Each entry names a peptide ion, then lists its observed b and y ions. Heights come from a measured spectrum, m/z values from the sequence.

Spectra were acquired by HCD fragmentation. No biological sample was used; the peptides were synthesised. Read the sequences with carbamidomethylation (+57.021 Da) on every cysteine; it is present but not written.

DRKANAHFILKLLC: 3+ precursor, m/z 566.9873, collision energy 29
179.048 971 y1+
272.135 24 b2+
292.133 280 y2+
328.677 7 b6++
397.207 999 b7++
400.230 9 b3+
405.217 42 y3+
470.741 609 b8++
522.307 115 y8++
527.283 400 b9++
533.312 87 y4+
557.826 18 y9++
583.825 299 b10++
585.310 30 b5+
646.396 147 y5+
647.873 246 b11++
656.347 71 b6+
704.415 368 b12++
714.413 19 y12++
759.480 178 y6+
760.957 301 b13++
793.406 45 b7+
906.548 165 y7+
940.475 11 b8+
1053.559 18 b9+
1166.643 13 b10+

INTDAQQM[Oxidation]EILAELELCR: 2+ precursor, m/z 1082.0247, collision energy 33
175.119 129 y1+
228.134 228 b2+
329.182 70 b3+
335.150 211 y2+
444.209 91 b4+
448.234 322 y3+
515.246 84 b5+
577.276 346 y4+
643.305 94 b6+
690.360 476 y5+
760.876 7 y12++
771.363 65 b7+
819.403 526 y6+
824.905 10 y13++
860.424 6 y14++
890.440 848 y7+
918.399 36 b8+
1003.524 999 y8+
1047.441 74 b9+
1116.608 365 y9+
1160.525 37 b10+
1245.651 368 y10+
1273.609 8 b11+
1344.646 9 b12+
1392.686 196 y11+
1520.745 130 y12+
1648.803 49 y13+
1719.840 20 y14+

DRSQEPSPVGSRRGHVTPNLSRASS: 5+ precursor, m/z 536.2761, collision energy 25
106.050 119 y1+
193.082 24 y2+
244.117 13 b4++
254.130 13 y5++
272.135 26 b2+
308.638 104 b5++
310.672 56 y6++
357.164 32 b6++
359.167 16 b3+
400.680 52 b7++
416.220 277 y8++
420.220 114 y4+
487.226 188 b4+
507.252 605 y5+
513.282 10 y14+++
516.278 104 y10++
549.608 26 b15+++
561.300 15 y16+++
582.631 40 b16+++
594.322 20 y17+++
613.318 12 y12++
616.314 675 b17+++
620.336 191 y6+
626.673 145 y18+++
655.684 44 y19+++
686.679 999 b19+++
688.035 317 y20+++
724.374 36 b20+++
734.379 47 y7+
831.432 33 y8+

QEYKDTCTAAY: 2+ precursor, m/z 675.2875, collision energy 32
182.081 999 y1+
253.118 496 y2+
258.108 189 b2+
324.155 25 y3+
421.172 50 b3+
513.714 39 b8++
664.294 26 b5+
765.341 77 b6+
925.372 78 b7+
929.403 34 y8+
1026.420 33 b8+
1092.467 47 y9+
1097.457 45 b9+
1168.494 36 b10+